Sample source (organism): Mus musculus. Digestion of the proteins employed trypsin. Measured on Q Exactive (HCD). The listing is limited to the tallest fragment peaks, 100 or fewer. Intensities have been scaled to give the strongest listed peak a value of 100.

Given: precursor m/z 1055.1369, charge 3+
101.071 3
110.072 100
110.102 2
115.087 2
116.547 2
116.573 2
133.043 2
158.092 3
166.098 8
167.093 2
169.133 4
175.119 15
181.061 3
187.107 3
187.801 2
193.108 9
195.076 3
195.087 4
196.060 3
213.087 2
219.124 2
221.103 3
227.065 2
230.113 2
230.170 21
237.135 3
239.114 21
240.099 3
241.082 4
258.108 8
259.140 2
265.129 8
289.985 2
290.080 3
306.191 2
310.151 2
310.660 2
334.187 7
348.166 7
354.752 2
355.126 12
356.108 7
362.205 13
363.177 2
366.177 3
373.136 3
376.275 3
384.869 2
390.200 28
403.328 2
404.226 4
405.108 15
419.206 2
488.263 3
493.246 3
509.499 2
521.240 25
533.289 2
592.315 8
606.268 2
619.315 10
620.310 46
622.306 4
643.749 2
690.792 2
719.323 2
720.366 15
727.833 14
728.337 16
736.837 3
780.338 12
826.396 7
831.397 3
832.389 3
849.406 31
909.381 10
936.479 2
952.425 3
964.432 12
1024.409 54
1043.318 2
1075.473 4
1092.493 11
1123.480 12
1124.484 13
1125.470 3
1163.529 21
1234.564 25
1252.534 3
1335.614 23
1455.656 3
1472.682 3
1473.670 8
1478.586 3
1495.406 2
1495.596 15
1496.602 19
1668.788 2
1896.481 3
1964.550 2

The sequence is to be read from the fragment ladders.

Precursor at m/z 1055.1369 and 3+, hence neutral mass 3162.389 Da.

Here is the y series, read from the C-terminus and starting from water plus a proton (19.018):
y1 175.119: +156.101 = R
y3 404.226: +229.107 = tentatively Q + T, order unknown
y5 619.315: +215.089 = tentatively N + T, or Q + S, order unknown
y6 720.366: +101.051 = T
y7 849.406: +129.040 = E
y8 964.432: +115.026 = D
y9 1092.493: +128.061 = Q
y10 1163.529: +71.036 = A
y11 1234.564: +71.035 = A
y12 1335.614: +101.050 = T
y13 1472.682: +137.068 = H
y15 1668.788: +196.106 = tentatively P + V, order unknown
From the final y ion to the whole peptide (MH+): 1494.61 = an open gap

From the N-terminus, the b series, with one proton (1.007) as its origin:
b1 390.200: +389.193 = C(+57.02) with the terminal +229.16
b2 521.240: +131.040 = M
b3 620.310: +99.070 = V
b4 780.338: +160.028 = C(+57.02)
b5 909.381: +129.043 = E
b6 1024.409: +115.028 = D
b7 1123.480: +99.071 = V
b ion 1495.596: +372.116 = an open gap

Partial sequence: [+229.1629]-C[+57.0215]MVC[+57.0215]EDV<gap 372.116><gap 196.106>HTAAQDET<gap 215.089><gap 229.107>R.

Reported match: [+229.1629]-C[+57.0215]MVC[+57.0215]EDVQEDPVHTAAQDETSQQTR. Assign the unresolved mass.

372.116 = QED (calculated 372.128)
196.106 = PV (calculated 196.121)
215.089 = SQ (calculated 215.091)
229.107 = QT (calculated 229.106)
The peptide's calculated mass is 3162.386 Da.

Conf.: confident
Peak identities:
  175.119 y1
  404.226 y3
  619.315 y5
  720.366 y6
  849.406 y7
  964.432 y8
  1092.493 y9
  1163.529 y10
  1234.564 y11
  1335.614 y12
  1472.682 y13
  736.837 y13++
  1668.788 y15
  390.200 b1
  521.240 b2
  620.310 b3
  780.338 b4
  909.381 b5
  1024.409 b6
  1123.480 b7
  1495.596 b10
  158.092 y1-NH3
  259.140 y2-NH3
  831.397 y7-H2O
  1075.473 y9-NH3
  1455.656 y13-NH3
  727.833 y13-H2O++
  1478.586 b10-NH3
  362.205 a1
  493.246 a2
  592.315 a3
  213.087 internal DP
  221.103 internal HT-H2O
  230.113 internal QT
  237.135 internal VH
  239.114 internal HT
  240.099 internal QE-H2O
  258.108 internal QE
  290.080 internal C[+57.0215]E
  310.151 internal HTA
  334.187 internal PVH
  355.126 internal QED-H2O
  373.136 internal QED
  405.108 internal C[+57.0215]ED
  101.071 imm. Q
  110.072 imm. H
  133.043 imm. C(cam)
  230.170 tag ion
  728.337 y13-H2O++ isotope
  1124.484 b7 isotope
  1496.602 b10 isotope